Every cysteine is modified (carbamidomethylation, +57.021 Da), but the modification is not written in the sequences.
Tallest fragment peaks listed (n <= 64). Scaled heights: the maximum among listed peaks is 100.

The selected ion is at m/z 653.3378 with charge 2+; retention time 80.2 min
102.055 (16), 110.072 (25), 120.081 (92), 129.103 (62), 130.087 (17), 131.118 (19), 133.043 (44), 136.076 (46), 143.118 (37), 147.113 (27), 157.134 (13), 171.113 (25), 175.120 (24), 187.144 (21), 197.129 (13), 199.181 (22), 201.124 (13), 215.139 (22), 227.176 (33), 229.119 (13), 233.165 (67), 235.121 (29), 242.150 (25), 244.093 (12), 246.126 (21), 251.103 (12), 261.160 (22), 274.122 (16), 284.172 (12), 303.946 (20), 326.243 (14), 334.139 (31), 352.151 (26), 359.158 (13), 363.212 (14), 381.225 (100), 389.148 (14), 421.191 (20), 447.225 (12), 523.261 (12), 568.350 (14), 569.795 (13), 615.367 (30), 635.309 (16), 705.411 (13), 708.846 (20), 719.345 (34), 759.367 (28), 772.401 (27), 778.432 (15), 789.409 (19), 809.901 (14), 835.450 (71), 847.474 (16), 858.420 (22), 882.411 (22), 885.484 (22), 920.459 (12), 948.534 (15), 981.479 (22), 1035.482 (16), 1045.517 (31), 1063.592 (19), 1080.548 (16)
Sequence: FLCLDYIPHK (99%)
Modified residues: only the fixed ones
Formula: C62H92N14O15S
Calculated monoisotopic mass: 1304.6587 Da
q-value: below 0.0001
Protein: Caspase-8 (Casp8, O89110)
Organism: Mus musculus
Observed mass: 1304.661 Da
Fragment matches:
147.113: y1
284.172: y2
381.225: y3
772.401: y6
885.484: y7
1045.517: y8
523.261: y8^2
261.160: b2
421.191: b3
129.103: y1-H2O
130.087: y1-NH3
363.212: y3-H2O
233.165: a2
389.148: int CLD
110.072: imm. H
120.081: imm. F
133.043: imm. C(cam)
136.076: imm. Y

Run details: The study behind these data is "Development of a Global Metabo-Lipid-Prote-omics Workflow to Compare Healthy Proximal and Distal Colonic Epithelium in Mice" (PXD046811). The sample analysed here came from Mus musculus. Sample conditions: genotype: wild type; health: healthy. The digest was prepared with trypsin. Measured on Q Exactive HF-X (HCD).